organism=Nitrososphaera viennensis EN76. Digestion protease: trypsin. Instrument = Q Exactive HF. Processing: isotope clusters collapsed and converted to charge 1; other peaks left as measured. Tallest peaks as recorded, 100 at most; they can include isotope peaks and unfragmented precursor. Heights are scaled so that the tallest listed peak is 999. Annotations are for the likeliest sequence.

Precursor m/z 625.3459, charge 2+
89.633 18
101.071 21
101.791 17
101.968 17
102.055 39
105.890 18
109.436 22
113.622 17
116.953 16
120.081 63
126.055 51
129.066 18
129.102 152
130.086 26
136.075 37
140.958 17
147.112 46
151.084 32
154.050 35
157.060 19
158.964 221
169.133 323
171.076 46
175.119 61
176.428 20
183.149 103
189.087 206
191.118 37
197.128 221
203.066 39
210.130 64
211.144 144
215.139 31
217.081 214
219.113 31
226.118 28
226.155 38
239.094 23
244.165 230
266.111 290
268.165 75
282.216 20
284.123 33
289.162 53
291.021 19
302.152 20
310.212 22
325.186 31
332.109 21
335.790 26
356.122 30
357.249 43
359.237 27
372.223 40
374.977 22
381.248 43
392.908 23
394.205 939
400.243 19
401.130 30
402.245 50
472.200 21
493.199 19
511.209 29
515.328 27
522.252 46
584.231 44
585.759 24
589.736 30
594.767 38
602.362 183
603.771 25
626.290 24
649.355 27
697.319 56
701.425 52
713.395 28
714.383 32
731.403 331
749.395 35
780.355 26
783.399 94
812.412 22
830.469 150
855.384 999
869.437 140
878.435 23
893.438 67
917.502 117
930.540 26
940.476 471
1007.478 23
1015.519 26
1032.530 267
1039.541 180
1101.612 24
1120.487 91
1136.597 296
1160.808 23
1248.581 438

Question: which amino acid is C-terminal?
Lysine [K].

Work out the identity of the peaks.
147.11 y1 +K, 244.17 y2 +P, 357.25 y3 +L, 649.36 y5 +YE, 812.41 y6 +Y, 869.44 y7 +G, 940.48 y8 +A, 1039.54 y9 +V, 1136.60 y10 +P, 211.14 b2 +IP, 310.21 b3 +V, 381.25 b4 +A, 893.44 b8, 129.10 y1-H2O, 130.09 y1-NH3, 226.16 y2-H2O, 183.15 a2, 282.22 a3, 268.17 internal PVA, 325.19 internal PVAG, 102.06 imm(E), 136.08 imm(Y)

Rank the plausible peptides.
IPVAGYYELPK, probability 99%

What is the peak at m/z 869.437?
m/z 869.437 corresponds to y7, i.e. the last 7 residues (GYYELPK), charge 1+.

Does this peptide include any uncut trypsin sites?
Zero missed sites.